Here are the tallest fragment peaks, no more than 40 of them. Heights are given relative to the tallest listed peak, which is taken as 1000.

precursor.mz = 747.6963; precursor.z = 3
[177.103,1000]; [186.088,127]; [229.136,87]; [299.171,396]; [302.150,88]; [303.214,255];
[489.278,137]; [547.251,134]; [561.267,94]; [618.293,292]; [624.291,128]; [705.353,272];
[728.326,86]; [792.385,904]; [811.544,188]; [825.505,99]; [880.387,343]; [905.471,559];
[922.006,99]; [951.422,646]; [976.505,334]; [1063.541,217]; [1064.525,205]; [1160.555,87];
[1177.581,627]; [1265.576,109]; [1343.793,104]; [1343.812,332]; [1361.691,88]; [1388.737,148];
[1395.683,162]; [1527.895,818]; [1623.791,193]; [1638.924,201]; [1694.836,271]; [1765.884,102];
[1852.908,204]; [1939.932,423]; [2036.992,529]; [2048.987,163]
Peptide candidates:
- [Carbamidomethyl]-FPSSAAFDAINSALSSEADRK: 0.85
Theoretical neutral mass: 2240.0709 Da
Precursor error: -1.7 ppm
Intensity explained: 71%
Bond coverage: 16 of 20
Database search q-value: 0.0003
Species: Verticillium dahliae
Observed mass: 2240.067 Da
Order not fixed by the main ion series: F7-D8, S16-E17, A18-D19, R20-K21
Explained peaks: y2 = 303.214 | y4 = 489.278 | y6 = 705.353 | y7 = 792.385 | y8 = 905.471 | y9 = 976.505 | y10 = 1063.541 | y11 = 1177.581 | y13 = 1361.691 | y16 = 1694.836 | y17 = 1765.884 | y18 = 1852.908 | y19 = 1939.932 | y20 = 2036.992 | b2 = 302.150 | b5 = 547.251 | b6 = 618.293 | b8 = 880.387 | b9 = 951.422 | b12 = 1265.576 | a1 = 177.103 | internal-AIN = 299.171 | internal-PSSAAF = 561.267

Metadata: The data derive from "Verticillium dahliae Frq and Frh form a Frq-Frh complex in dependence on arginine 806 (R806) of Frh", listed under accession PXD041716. Species of origin: Verticillium dahliae JR2. Experimental condition: strain: JR2; material: mycelium; medium: simulated xylem medium; time: 2 days; extract: GFP pull-down eluate. The protease here was trypsin. Which instrument? Q Exactive HF. Charge deconvolution was applied to those fragments whose charge was readable.